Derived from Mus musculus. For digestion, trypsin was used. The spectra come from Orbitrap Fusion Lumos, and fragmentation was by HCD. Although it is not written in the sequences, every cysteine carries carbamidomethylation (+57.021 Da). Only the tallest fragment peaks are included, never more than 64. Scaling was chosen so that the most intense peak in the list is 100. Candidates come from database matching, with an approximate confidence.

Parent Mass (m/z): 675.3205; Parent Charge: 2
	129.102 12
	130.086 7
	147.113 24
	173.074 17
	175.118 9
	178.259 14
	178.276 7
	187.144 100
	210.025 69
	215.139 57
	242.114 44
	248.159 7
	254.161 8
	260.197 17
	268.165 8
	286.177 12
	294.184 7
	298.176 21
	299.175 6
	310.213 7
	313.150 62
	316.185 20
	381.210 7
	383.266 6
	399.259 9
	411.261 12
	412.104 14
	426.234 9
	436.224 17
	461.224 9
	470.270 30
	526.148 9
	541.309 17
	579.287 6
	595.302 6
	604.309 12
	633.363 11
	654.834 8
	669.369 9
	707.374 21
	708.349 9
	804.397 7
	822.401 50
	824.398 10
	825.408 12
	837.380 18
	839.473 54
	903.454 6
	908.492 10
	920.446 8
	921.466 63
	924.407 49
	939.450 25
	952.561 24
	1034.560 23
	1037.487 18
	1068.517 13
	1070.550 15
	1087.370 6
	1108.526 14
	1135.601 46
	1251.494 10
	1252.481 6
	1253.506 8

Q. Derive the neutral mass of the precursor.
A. The expression (m/z − 1.00728) × 2 evaluates to 1348.626 Da.

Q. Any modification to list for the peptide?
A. Yes, specifically acetylation on the N-terminus.

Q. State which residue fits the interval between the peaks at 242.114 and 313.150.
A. Observed 71.036, residue mass 71.037, matched to alanine (A).

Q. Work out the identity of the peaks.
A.
* 175.118 = y1 +R
* 579.287 = y4 +EFQ
* 837.380 = y6 +EE
* 924.407 = y7 +S
* 1037.487 = y8 +L
* 1108.526 = y9 +A
* 242.114 = b2 +[+42.0106]-AQ
* 313.150 = b3 +A
* 426.234 = b4 +L

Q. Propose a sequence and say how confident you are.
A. [+42.0106]-AQALSEEEFQR (confidence 99%)
Further peaks fit a co-eluting peptide: TLTIVDTGIGMTK/2 at m/z 675.37, with y1 147.113, b2 215.139, y2 248.159, b3 316.185, y4 436.224, y7 707.374, y8 822.401, y9 921.466, y10 1034.560, y11 1135.601